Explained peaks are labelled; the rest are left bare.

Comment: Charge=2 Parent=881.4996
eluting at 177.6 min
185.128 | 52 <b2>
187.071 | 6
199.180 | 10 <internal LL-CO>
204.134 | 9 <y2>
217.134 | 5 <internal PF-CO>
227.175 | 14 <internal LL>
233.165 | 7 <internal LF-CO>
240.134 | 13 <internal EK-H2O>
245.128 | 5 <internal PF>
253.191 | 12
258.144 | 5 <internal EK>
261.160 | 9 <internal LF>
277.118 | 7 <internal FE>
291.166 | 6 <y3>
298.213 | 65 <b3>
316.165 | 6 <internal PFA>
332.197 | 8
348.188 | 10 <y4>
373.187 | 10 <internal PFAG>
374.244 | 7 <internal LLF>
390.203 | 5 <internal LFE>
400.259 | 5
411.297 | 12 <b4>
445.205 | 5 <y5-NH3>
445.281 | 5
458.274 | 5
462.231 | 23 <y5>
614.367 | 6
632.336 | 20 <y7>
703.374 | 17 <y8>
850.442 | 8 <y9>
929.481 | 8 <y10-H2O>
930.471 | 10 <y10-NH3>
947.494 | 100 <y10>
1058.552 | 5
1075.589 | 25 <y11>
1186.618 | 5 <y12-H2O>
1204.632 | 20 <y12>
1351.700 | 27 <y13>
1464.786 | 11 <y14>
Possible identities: {"ALLLFEKPFAGINGSGK": "99%"}
Modifications: none
Calculated mass: 1760.9825 Da
Error: +1.2 ppm
Cleavages seen: 13 of 16
Protein: Glutamine synthetase (glnA, Q8KCK4)
Cleavage: one end was not made by the enzyme

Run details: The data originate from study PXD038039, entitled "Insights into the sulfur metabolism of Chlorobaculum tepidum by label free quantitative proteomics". The sample analysed here came from Chlorobaculum tepidum TLS. Sample conditions: material: whole cell lysate; time: 40 hours post incubation. The digestion used trypsin. These are HCD spectra.